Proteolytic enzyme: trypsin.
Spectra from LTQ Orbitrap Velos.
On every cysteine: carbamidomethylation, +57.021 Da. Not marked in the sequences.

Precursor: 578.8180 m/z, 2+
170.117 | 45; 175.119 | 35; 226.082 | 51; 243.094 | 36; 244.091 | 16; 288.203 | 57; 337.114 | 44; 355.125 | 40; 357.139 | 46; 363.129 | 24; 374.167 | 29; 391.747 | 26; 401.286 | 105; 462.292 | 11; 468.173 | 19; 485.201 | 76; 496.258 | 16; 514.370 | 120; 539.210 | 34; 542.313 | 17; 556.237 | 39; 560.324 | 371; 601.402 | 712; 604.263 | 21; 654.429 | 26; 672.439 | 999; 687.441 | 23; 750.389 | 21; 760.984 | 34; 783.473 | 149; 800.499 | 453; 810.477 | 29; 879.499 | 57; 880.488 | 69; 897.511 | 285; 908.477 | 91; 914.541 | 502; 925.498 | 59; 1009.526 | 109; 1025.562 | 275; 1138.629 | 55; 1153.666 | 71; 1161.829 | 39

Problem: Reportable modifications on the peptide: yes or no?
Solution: Affirmative: acetylation on the N-terminus.

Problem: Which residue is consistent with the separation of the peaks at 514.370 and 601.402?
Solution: The spacing comes out at 87.032. That corresponds to serine (S), residue mass 87.032.

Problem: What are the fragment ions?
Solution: y1 (175.119) | int(EN-H2O) (226.082) | b2 (243.094) | int(EN) (244.091) | y2 (288.203) | b3 (357.139) | y7-H2O^2+ (391.747) | y3 (401.286) | b4-NH3 (468.173) | b4 (485.201) | y4 (514.370) | b5-NH3 (539.210) | b5 (556.237) | y5 (601.402) | y6-H2O (654.429) | y6 (672.439) | y7-NH3 (783.473) | y7 (800.499) | y8-NH3 (897.511) | y8 (914.541) | y9-H2O (1025.562)

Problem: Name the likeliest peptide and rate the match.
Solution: (+42.01)-AENQASLLLR (high, 99%)

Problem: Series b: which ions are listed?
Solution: b2, b3, b4 and b5.

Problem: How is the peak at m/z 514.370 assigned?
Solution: The peak at m/z 514.370 belongs to y4, i.e. the last 4 residues (LLLR), charge 1+.

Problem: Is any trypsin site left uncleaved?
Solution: No missed cleavages.